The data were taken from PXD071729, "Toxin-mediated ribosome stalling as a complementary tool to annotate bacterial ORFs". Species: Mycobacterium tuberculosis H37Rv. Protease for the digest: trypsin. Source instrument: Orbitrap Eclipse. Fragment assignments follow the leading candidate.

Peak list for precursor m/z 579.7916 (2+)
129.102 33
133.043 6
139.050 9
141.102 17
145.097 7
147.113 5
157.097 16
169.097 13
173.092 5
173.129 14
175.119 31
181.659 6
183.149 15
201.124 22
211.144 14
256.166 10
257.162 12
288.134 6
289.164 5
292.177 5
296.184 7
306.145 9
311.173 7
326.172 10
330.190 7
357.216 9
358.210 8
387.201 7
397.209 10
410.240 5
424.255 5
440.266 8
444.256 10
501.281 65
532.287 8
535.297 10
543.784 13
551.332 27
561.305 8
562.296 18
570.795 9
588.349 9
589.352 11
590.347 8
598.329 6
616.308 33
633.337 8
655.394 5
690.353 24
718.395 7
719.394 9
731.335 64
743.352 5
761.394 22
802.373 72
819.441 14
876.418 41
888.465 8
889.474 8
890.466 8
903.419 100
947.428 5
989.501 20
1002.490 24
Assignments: 175.119 y1 +R, 444.256 y4 +PTA, 501.281 y5 +G, 616.308 y6 +D, 731.335 y7 +D, 802.373 y8 +A, 903.419 y9 +T, 1002.490 y10 +V, 157.097 b2 +GV, 256.166 b3 +V, 357.216 b4 +T, 410.240 b5-H2O, 129.102 a2, 145.097 internal-TA-CO, 173.092 internal-TA, 173.129 internal-VT-CO, 201.124 internal-VT
Assignment: GVVTADDGPTAR 99%
Molecular formula: C47H79N15O19; Monoisotopic mass: 1157.5677 Da; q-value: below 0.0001; Protein's organism: Mycobacterium tuberculosis; Observed mass: 1157.569 Da; Residues the ladder does not order: G1-V2, P9-A11
Likely interfering peptide: APIDAGTAASQR (2+), giving 169.097 b2, 397.209 b4, 532.287 y5, 633.337 y6, 690.353 y7, 761.394 y8, 876.418 y9, 989.501 y10